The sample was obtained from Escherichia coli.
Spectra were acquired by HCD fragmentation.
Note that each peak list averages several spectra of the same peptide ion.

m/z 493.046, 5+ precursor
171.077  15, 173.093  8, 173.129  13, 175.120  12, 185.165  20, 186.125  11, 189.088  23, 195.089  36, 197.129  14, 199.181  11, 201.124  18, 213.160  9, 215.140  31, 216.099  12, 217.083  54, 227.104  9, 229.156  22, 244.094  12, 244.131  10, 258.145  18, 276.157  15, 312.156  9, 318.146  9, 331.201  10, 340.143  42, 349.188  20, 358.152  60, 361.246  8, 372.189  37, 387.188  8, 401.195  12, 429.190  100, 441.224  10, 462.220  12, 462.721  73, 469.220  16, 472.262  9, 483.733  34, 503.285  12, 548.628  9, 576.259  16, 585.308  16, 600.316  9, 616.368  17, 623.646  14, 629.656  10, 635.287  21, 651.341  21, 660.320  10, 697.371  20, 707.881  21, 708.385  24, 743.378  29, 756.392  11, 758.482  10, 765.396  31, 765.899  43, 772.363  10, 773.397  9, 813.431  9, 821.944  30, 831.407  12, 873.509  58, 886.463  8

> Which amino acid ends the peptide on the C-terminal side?
It is lysine (K).

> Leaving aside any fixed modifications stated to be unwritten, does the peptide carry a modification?
Modifications to report: none.

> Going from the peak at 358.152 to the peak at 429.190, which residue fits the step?
The two peaks differ by 71.038; this matches alanine (A), residue mass 71.037.

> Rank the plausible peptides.
1) HGYAFNELDLGKREPVTEEEK [very strong]

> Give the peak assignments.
{"276.157": "y2", "635.287": "y5", "318.146": "y5(2+)", "831.407": "y7", "651.341": "y11(2+)", "707.881": "y12(2+)", "472.262": "y12(3+)", "765.396": "y13(2+)", "821.944": "y14(2+)", "886.463": "y15(2+)", "756.392": "y19(3+)", "195.089": "b2", "358.152": "b3", "429.190": "b4", "576.259": "b5", "772.363": "b20(3+)", "258.145": "y2-18", "387.188": "y3-18", "340.143": "b3-18", "401.195": "a4", "708.385": "y12(2+) iso1", "765.899": "y13(2+) iso1"}